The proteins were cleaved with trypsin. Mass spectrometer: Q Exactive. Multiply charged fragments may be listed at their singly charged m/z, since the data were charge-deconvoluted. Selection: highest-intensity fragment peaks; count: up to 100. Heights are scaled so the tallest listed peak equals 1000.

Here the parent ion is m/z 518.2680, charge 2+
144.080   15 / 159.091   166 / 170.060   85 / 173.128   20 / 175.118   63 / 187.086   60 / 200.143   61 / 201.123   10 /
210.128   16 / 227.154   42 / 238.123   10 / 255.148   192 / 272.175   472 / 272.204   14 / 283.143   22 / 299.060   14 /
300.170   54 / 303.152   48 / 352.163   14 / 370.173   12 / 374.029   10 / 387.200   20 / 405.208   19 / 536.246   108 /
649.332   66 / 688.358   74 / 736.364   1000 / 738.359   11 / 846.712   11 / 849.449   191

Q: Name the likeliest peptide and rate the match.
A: WISIMTER
Confidence in the match: very high

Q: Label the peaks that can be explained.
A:
  736.364 y6
  272.175 a2
  849.449 y7
  159.091 imm. W
  536.246 y4
  649.332 y5
  175.118 y1
  300.170 b2
  387.200 b3
  173.128 internal IS-CO
  405.208 y3
  201.123 internal IS

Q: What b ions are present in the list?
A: b2 and b3.

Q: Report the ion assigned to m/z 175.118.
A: The signal at m/z 175.118 is annotated y1: the last residue (R), charge 1+.